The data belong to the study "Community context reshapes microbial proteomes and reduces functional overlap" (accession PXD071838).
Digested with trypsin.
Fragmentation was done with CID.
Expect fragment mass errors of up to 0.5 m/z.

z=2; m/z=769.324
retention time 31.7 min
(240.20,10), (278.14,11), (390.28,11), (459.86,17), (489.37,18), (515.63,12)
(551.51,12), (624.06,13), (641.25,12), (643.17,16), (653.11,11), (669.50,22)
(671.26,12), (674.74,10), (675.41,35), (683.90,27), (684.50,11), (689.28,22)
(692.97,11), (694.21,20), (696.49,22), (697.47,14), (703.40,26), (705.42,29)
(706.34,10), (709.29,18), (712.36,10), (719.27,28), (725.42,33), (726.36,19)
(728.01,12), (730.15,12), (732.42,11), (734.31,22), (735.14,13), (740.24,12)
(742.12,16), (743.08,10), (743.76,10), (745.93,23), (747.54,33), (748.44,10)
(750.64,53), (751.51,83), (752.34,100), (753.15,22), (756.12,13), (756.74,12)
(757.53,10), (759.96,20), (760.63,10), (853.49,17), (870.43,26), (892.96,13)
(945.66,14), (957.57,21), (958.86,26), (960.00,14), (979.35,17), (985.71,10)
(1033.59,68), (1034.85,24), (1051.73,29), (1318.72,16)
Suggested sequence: YNNIYM(ox)M(ox)ADSGAR - 0.90
PTMs: oxidation on M6 and oxidation on M7
Share of listed intensity explained: 14%
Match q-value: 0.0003
Measured neutral mass: 1536.633 Da
Explained peaks: y9 = 1033.59, y7-H2O = 705.42, y8 = 870.43, y8-NH3 = 853.49, b2 = 278.14, y4 = 390.28, precursor-H2O²⁺ = 760.63, y7-H2O iso1 = 706.34